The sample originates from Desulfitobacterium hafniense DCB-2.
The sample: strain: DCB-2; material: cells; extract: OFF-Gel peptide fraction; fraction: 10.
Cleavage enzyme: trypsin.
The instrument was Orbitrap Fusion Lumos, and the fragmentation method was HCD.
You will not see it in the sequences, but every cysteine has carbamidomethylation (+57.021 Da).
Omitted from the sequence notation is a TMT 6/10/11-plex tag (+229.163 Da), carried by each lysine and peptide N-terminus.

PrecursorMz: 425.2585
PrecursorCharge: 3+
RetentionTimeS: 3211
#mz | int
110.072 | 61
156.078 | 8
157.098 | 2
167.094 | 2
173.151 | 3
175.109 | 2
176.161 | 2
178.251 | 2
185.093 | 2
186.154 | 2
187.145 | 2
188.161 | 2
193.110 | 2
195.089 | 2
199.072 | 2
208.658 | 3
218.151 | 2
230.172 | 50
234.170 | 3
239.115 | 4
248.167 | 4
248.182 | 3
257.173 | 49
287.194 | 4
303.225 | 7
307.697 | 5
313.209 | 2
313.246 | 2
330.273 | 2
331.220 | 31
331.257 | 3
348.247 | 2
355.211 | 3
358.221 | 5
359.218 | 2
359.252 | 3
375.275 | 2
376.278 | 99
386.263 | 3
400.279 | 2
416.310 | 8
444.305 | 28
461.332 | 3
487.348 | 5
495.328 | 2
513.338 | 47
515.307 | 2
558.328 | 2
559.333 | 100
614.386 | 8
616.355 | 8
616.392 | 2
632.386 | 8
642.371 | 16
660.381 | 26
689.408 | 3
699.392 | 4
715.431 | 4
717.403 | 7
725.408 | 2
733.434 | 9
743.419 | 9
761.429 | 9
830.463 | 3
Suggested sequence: TIDTTHK (prob. 99%)
PTMs: only the fixed ones | Chemical formula: C50[13C]8H98N12[15N]2O17 | Theoretical neutral mass: 1272.7443 Da | Intensity explained: 84% | Bond coverage: 6 of 6 | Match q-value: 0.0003 | Protein match: Shikimate kinase (aroK, B8FQ91) | Taxon: Desulfitobacterium hafniense | Specificity: one end was not made by the enzyme | Order not shown by the fragments: none
Fragment annotation:
  110.072 imm. H
  230.172 whole tag
  239.115 internal TH
  257.173 y2^2
  303.225 a1
  307.697 y3^2
  331.220 b1
  358.221 y4^2
  359.252 y1-17
  376.278 y1
  416.310 a2
  444.305 b2
  495.328 y2-18
  513.338 y2
  559.333 b3
  614.386 y3
  632.386 a4
  642.371 b4-18
  660.381 b4
  715.431 y4
  733.434 a5
  743.419 b5-18
  761.429 b5
  830.463 y5